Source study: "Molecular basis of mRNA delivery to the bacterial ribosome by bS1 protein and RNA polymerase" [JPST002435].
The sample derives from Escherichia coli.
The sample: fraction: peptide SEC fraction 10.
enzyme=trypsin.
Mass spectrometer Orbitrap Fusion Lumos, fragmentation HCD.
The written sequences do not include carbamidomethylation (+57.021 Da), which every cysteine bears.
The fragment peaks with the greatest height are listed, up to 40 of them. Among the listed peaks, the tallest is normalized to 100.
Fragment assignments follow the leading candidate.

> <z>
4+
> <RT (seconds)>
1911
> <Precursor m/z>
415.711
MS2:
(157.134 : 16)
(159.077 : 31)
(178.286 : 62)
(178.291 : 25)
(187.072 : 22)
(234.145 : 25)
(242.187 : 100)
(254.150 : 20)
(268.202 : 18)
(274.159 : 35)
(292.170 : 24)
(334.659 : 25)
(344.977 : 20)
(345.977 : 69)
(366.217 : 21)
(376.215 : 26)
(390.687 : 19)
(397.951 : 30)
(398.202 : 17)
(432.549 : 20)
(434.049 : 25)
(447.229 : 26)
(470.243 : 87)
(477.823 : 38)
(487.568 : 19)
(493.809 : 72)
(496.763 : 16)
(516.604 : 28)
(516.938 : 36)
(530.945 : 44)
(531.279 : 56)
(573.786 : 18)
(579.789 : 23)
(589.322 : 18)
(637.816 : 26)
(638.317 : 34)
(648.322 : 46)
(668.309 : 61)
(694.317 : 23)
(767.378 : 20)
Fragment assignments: 234.15 [y(2)]; 334.66 [y(6)²⁺]; 390.69 [b(8)²⁺]; 397.95 [y(15)⁴⁺]; 398.20 [y(15)⁴⁺ iso1]; 432.55 [b(13)³⁺]; 447.23 [b(9)²⁺]; 487.57 [y(14)³⁺]; 496.76 [b(10)²⁺]; 573.79 [y(10)²⁺]; 637.82 [y(12)²⁺]; 638.32 [y(12)²⁺ iso1]; 648.32 [b(13)²⁺]; 668.31 [y(6)]; 767.38 [y(7)]
Likeliest peptide: AKDAAGHELVYT(-18.01)GMSK, probability 0.80
Observed mass: 1658.815 Da